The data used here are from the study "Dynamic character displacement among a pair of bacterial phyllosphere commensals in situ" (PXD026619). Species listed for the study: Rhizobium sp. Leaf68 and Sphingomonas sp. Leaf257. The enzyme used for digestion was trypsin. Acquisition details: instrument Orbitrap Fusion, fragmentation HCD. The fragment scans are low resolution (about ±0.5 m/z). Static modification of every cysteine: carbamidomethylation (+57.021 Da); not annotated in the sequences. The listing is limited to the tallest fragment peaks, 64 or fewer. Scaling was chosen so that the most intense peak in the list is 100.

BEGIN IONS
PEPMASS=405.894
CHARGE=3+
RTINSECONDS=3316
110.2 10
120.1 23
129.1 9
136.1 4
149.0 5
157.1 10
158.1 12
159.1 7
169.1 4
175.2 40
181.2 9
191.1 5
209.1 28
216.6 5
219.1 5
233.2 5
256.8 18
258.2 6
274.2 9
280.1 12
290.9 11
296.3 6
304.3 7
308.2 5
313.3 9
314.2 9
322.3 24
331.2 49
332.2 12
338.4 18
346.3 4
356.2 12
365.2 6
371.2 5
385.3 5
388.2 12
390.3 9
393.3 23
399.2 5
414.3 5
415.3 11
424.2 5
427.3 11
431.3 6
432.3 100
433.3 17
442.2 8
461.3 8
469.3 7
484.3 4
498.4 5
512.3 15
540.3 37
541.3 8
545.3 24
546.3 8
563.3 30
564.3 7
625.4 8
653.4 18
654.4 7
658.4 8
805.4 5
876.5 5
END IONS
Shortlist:
#1 LAHAFLMTGVR | 0.99
PTMs: none | Explained intensity: 61% | Backbone bonds with an ion: 8 of 10 | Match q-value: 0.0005 | Residues whose order the peaks leave open: L1-H3
Fragment assignments:
ion	m/z
H immonium	110.2
F immonium	120.1
a2+ or y1-H2O+	157.1
y1-NH3+	158.1
y1+	175.2
y2+	274.2
y3-H2O+	313.3
b3+	322.3
y3+	331.2
b4+	393.3
y4-H2O+	414.3
y4-NH3+	415.3
y4+	432.3
y4+ M+1	433.3
b10-H2O++ or a5+	512.3
b5+	540.3
b5+ M+1	541.3
y5-H2O+	545.3
y5+	563.3
y5+ M+1	564.3
b6+	653.4
b6+ M+1	654.4
y6-H2O+	658.4
y7-H2O+	805.4
y8-H2O+	876.5